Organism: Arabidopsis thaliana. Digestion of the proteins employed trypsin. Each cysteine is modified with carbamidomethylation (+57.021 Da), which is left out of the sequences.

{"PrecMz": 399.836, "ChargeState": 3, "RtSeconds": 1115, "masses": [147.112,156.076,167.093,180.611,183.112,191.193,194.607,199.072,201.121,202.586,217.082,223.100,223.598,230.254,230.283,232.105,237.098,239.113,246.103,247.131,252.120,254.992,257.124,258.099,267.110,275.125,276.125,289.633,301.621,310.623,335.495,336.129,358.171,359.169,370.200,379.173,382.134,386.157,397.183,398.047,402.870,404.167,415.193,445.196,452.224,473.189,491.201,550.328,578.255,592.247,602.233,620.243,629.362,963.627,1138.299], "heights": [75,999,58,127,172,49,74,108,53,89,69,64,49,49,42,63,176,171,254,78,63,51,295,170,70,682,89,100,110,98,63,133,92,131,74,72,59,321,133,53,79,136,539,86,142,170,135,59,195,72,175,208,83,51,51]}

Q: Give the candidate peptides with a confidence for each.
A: HHESEYGTTH (very high)

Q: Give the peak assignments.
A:
| m/z | ion |
|---|---|
| 156.076 | y1 |
| 199.072 | internal ES-H2O |
| 202.586 | b3++ |
| 217.082 | internal ES |
| 237.098 | b4-H2O++ |
| 239.113 | y2-H2O |
| 246.103 | b4++ |
| 247.131 | a2 |
| 257.124 | y2 |
| 267.110 | internal HE |
| 275.125 | b2 |
| 289.633 | y5++ |
| 301.621 | b5-H2O++ |
| 310.623 | b5++ |
| 358.171 | y3 |
| 386.157 | b3-H2O |
| 397.183 | y4-H2O |
| 404.167 | b3 |
| 415.193 | y4 |
| 473.189 | b4-H2O |
| 491.201 | b4 |
| 578.255 | y5 |
| 592.247 | a5 |
| 602.233 | b5-H2O |
| 620.243 | b5 |

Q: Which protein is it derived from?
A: Calcium-binding EF hand family protein (ATEH1, Q9LM78), residues 759 to 768; number of other genes with the same peptide: 4.

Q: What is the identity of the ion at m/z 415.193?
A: m/z 415.193 = y4; the last 4 residues (GTTH), charge 1+.

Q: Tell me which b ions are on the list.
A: b2, b3, b4 and b5.

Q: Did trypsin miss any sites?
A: None.